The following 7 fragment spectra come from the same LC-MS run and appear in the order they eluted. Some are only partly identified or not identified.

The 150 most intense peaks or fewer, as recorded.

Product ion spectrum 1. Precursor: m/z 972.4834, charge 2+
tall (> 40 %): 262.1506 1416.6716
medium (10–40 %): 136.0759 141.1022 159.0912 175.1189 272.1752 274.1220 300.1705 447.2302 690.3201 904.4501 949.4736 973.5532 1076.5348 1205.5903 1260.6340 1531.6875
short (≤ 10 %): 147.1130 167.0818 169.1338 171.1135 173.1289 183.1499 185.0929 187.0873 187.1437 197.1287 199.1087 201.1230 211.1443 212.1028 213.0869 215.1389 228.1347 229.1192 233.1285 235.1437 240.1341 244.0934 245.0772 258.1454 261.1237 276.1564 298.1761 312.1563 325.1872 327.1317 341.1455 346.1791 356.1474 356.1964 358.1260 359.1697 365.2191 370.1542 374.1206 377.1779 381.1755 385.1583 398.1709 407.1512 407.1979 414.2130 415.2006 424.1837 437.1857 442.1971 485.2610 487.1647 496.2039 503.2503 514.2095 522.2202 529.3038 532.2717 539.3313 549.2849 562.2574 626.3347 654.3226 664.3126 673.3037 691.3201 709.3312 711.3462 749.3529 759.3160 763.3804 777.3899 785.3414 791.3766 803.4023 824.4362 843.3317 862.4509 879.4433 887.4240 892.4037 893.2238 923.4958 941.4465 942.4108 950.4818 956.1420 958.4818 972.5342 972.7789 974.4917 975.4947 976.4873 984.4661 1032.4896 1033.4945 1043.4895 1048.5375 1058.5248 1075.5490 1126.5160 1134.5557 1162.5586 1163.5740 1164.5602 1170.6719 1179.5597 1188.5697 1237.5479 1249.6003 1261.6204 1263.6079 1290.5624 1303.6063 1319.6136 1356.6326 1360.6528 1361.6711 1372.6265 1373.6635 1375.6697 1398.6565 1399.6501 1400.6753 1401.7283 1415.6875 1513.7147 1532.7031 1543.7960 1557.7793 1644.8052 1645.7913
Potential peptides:
#1 IWLDPNETATIQNAN[Deamidated]SR (confidence 0.80)
#2 IWLDPNETATIQN[Deamidated]ANSR (confidence 0.20)
Localization is not certain.
Matched peaks for the first candidate: 1416.6716: y13 | 262.1506: y2 | 300.1705: b2 | 272.1752: a2 | 1076.5348: y10 | 690.3201: y6 | 904.4501: y8 | 175.1189: y1 | 159.0912: immonium W | 1531.6875: y14 | 1319.6136: y12 | 562.2574: y5 | 341.1455: internal PNE | 197.1287: internal TI-H2O | 803.4023: y7 | 213.0869: internal DP | 975.4947: y9 | 212.1028: internal PN | 1399.6501: y13-NH3 | 201.1230: internal LD-CO | 1532.7031: y14 M+1 | 1398.6565: y13-H2O | 415.2006: internal WLD | 229.1192: internal LD | 185.0929: internal DP-CO | 377.1779: y3 | 244.0934: internal NE | 215.1389: internal TI | 887.4240: y8-NH3 | 1058.5248: y10-H2O | 187.1437: internal TI-CO | 327.1317: internal DPN | 359.1697: y3-H2O | 691.3201: y6 M+1

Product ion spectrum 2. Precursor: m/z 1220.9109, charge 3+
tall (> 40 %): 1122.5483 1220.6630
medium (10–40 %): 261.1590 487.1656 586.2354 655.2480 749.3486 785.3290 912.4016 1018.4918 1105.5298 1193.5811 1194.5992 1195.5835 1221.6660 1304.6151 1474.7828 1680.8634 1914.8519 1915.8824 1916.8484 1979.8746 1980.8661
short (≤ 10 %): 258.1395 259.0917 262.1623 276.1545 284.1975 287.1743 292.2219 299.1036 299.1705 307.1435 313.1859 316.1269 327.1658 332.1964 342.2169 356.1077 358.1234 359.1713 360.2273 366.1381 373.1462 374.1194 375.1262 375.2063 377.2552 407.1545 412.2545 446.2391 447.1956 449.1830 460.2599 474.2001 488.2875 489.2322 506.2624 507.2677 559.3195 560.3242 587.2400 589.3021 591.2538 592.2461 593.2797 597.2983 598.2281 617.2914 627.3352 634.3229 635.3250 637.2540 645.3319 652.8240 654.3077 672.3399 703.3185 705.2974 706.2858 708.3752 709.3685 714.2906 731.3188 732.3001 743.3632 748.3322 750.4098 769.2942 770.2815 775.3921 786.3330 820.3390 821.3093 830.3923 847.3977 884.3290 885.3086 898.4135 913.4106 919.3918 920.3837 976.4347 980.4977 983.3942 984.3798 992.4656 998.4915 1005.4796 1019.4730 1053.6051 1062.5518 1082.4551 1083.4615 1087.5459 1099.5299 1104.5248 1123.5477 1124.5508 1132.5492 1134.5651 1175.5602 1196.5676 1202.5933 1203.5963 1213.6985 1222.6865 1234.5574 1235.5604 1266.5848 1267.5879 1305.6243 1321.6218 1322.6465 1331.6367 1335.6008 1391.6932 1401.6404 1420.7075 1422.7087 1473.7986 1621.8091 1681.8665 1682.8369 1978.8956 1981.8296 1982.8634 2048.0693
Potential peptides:
#1 AHEATMVNHGQC[Carbamidomethyl]C[Carbamidomethyl]VAGTRIFVQAPIYDQMVEK (confidence 0.90)
Precursor error: +0.1 ppm; Share of listed intensity explained: 31%
Matched peaks: 1122.5483: y9 | 1680.8634: y14 | 1193.5811: y10 | 912.4016: y7 | 1105.5298: y9-NH3 | 1304.6151: y11-NH3 | 749.3486: y6 | 617.2914: y5-NH3 | 634.3229: y5 | 1420.7075: y12 | 446.2391: internal FVQA | 506.2624: y4 | 299.1705: internal VQA | 748.3322: internal PIYDQM | 360.2273: internal IFV | 489.2322: y4-NH3 | 1123.5477: y9 M+1 | 1234.5574: b22^2 | 407.1545: internal YDQ | 276.1545: y2 | 258.1395: y2-H2O | 775.3921: y13-H2O^2 | 1175.5602: y10-H2O | 1124.5508: y9 M+2 | 2048.0693: y18-H2O | 1681.8665: y14 M+1 | 1104.5248: y9-H2O | 597.2983: y10^2 | 488.2875: internal IFVQ | 474.2001: internal DQMV | 359.1713: internal QMV | 1305.6243: y11-NH3 M+1 | 635.3250: y5 M+1 | 913.4106: y7 M+1 | 507.2677: y4 M+1

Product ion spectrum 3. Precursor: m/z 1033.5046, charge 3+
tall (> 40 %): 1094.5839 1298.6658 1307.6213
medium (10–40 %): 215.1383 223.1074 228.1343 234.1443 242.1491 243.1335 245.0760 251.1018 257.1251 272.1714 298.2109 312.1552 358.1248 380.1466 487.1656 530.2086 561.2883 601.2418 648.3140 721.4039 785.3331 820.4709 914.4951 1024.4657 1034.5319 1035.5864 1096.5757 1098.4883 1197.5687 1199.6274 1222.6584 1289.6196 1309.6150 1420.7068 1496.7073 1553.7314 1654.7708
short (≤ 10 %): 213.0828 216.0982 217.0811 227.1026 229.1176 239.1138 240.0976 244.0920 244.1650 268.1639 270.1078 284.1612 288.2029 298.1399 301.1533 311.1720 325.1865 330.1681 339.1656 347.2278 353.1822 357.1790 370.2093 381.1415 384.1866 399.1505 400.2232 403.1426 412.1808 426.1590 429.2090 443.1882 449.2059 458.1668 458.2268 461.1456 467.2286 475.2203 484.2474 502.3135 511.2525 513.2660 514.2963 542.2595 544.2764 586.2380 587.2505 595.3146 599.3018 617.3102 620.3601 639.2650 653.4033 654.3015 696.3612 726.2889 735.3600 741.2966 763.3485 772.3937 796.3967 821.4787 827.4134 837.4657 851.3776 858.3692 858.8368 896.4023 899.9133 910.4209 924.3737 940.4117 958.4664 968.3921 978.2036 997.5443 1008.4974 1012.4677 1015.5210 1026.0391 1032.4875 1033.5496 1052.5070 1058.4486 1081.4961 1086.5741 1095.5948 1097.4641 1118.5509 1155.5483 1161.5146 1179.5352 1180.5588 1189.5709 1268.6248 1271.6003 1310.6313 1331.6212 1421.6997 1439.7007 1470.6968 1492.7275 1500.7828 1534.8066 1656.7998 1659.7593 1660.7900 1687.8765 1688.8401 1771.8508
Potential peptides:
#1 NAAGQVQSNVVELQC[Carbamidomethyl]N[Deamidated]ADEHIVTSSVLSK (confidence 0.50)
#2 NAAGQ[Deamidated]VQSNVVELQC[Carbamidomethyl]NADEHIVTSSVLSK (confidence 0.15)
#3 NAAGQVQSN[Deamidated]VVELQC[Carbamidomethyl]NADEHIVTSSVLSK (confidence 0.05)
#4 something unlisted (confidence 0.30)
Localization is not certain.
Matched peaks for the first candidate: 1197.5687: b12 | 820.4709: y8 | 721.4039: y7 | 234.1443: y2 | 1420.7068: b14-H2O | 257.1251: b3 | 215.1383: y4-NH3^2 | 347.2278: y3 | 1660.7900: y15 | 1771.8508: y16-NH3 | 1492.7275: y28^2 | 240.0976: b3-NH3 | 1421.6997: b14-H2O M+1 | 1500.7828: y14 | 1180.5588: b12-NH3 | 1189.5709: b22^2 | 239.1138: b3-H2O | 620.3601: y6 | 821.4787: y8 M+1

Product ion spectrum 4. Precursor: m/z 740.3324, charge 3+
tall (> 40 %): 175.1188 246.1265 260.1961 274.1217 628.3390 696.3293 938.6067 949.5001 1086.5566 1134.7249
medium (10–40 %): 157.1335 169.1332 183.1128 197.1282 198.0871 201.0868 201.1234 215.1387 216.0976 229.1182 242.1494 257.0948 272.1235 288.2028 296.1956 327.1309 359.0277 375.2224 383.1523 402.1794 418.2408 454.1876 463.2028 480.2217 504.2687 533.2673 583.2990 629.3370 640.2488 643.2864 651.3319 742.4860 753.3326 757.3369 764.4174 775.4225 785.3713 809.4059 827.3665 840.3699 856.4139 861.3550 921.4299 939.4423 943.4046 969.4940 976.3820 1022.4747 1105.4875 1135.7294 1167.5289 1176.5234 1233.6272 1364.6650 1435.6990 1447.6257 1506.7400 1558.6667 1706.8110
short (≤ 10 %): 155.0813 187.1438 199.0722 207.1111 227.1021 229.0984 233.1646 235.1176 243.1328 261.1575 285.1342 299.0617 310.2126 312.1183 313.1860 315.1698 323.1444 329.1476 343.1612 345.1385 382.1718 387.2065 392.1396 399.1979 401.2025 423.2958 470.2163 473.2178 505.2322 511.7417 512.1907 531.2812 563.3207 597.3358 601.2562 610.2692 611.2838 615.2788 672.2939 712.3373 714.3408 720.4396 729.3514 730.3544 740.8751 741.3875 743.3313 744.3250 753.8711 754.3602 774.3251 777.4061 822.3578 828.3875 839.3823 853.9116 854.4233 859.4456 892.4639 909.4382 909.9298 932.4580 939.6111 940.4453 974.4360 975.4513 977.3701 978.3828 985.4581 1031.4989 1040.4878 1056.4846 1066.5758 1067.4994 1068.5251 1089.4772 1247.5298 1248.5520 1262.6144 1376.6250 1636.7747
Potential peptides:
#1 NNPHFFVLC[Carbamidomethyl]IDSMYSSMR selected as M+1 (confidence 0.90)
Share of listed intensity explained: 12%
Matched peaks: 175.1188: y1 | 861.3550: y7 | 643.2864: y5 | 856.4139: b7 | 976.3820: y8 | 757.3369: b6 | 480.2217: y4 | 969.4940: b8 | 1558.6667: b13-NH3 | 463.2028: b4 | 610.2692: b5 | 774.3251: y6 | 839.3823: b7-NH3 | 1089.4772: y9

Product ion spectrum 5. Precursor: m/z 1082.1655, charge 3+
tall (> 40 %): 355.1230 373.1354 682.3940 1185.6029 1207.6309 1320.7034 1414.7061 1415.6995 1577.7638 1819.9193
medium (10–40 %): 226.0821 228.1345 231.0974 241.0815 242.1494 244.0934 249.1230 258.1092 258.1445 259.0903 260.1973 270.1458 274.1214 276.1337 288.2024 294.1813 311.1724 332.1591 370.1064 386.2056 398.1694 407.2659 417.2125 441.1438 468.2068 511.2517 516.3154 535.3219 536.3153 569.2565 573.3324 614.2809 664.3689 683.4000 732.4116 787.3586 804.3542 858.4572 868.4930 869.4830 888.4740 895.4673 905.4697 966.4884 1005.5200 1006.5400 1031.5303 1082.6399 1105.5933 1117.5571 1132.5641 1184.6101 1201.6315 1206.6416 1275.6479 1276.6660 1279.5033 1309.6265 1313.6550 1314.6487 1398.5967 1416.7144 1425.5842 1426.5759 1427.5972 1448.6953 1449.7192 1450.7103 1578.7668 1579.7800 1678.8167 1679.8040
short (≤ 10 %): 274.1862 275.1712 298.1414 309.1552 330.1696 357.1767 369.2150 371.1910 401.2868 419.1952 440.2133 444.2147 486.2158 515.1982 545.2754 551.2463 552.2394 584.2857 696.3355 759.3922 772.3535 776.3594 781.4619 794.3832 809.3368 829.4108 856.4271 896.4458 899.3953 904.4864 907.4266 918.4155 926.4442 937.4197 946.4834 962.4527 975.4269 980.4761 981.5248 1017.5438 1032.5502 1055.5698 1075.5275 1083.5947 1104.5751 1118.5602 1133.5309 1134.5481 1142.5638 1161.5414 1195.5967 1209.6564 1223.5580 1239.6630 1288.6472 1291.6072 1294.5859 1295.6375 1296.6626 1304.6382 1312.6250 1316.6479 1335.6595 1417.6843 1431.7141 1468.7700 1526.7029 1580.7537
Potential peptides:
#1 SITSDYHMDNNFPPNTGFTVFVN[Deamidated]EIQQK (confidence 0.55)
#2 something unlisted (confidence 0.45)
Matched peaks: 1819.9193: y16 | 386.2056: y3-NH3 | 1206.6416: y10 | 804.3542: b7 | 258.1445: y2-NH3 | 1105.5933: y9 | 468.2068: b8^2 | 1006.5400: y8 | 516.3154: y4 | 1425.5842: b12 | 275.1712: y2 | 776.3594: a7 | 371.1910: b4-H2O | 486.2158: b5-H2O

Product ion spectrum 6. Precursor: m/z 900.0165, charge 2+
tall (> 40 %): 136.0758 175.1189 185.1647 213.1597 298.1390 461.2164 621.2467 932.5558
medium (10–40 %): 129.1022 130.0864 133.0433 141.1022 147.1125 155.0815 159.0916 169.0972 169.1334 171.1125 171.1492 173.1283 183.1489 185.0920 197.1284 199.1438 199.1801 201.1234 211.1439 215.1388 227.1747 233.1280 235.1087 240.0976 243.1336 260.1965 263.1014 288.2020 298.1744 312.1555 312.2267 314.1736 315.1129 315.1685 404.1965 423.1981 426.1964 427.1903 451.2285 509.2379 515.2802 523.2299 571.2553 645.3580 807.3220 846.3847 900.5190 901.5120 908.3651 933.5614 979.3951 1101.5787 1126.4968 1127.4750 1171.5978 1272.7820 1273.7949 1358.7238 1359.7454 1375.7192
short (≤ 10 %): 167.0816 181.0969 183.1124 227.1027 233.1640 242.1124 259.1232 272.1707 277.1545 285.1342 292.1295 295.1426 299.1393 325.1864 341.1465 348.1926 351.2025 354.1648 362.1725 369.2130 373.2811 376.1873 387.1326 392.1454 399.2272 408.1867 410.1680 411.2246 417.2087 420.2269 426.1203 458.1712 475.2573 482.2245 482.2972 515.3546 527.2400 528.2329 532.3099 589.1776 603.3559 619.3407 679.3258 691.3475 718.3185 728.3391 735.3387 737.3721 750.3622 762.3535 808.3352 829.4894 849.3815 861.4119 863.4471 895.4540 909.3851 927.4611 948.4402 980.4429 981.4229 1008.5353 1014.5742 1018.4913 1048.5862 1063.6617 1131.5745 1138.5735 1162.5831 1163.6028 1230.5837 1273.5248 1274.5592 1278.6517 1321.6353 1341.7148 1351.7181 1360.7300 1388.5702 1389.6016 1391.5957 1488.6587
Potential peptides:
#1 PAEQTPLSALYLAALIK (confidence 0.75)
#2 something unlisted (confidence 0.25)
Matched peaks: 136.0758: immonium Y | 298.1390: b3 | 129.1022: y1-H2O | 169.0972: b2 | 147.1125: y1 | 141.1022: a2 | 130.0864: y1-NH3 | 509.2379: b5-H2O | 426.1964: b4 | 260.1965: y2 | 1272.7820: y12 | 1171.5978: b11 | 515.3546: y5 | 299.1393: b3 M+1 | 895.4540: b9 | 1008.5353: b10 | 373.2811: y3 | 408.1867: b4-H2O | 527.2400: b5

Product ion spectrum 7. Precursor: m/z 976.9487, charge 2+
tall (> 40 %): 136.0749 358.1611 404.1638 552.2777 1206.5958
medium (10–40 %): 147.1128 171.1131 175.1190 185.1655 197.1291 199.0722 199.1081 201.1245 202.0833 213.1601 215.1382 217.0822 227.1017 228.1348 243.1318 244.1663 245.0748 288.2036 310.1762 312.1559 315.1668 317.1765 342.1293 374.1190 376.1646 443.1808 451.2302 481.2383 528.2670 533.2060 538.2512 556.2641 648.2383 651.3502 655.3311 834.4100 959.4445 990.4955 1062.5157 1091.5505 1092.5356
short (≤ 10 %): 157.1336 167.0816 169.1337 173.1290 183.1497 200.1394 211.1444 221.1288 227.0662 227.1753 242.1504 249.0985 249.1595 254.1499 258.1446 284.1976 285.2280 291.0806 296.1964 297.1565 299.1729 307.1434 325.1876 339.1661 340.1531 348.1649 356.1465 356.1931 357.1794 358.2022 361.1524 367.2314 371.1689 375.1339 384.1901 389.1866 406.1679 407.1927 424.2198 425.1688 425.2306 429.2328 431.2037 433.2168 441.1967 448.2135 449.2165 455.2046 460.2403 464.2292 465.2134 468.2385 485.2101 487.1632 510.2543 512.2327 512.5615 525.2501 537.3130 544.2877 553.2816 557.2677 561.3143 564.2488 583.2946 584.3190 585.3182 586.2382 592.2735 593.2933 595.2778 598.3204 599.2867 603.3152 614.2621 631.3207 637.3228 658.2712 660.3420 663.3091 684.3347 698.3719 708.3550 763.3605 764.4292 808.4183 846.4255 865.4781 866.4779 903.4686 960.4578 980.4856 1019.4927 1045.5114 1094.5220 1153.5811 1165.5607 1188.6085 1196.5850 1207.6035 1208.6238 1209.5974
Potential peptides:
#1 C[Pyro-carbamidomethyl]FLEDVPEDTLVAGNYK (confidence 0.75)
#2 something unlisted (confidence 0.25)
Matched peaks: 1206.5958: y11 | 404.1638: b3 | 552.2777: y5 | 358.1611: internal LED | 136.0749: immonium Y | 342.1293: internal PED | 481.2383: y4 | 147.1128: y1 | 651.3502: y6 | 376.1646: a3 | 556.2641: internal PEDTL | 310.1762: y2 | 533.2060: b4 | 443.1808: internal PEDT | 648.2383: b5 | 655.3311: internal PEDTLV | 312.1559: internal DVP | 228.1348: internal VAG | 424.2198: y3 | 865.4781: y8 | 1207.6035: y11 M+1 | 340.1531: internal LED-H2O | 291.0806: b2 | 407.1927: y3-NH3 | 284.1976: internal LVA | 764.4292: y7 | 429.2328: internal DTLV | 441.1967: internal EDVP | 557.2677: internal PEDTL M+1 | 866.4779: y8 M+1 | 553.2816: y5 M+1

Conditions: The material is from Schistosoma mansoni. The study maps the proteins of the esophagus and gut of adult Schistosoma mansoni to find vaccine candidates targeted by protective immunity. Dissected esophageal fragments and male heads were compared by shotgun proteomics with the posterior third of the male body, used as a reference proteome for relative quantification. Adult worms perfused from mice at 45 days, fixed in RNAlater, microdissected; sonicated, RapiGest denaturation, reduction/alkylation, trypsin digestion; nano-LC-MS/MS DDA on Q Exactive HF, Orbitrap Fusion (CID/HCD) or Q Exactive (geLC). Sample conditions: material: male posterior third (back end); time: adult, 45 days after mouse infection; sex: male. The digestion used trypsin.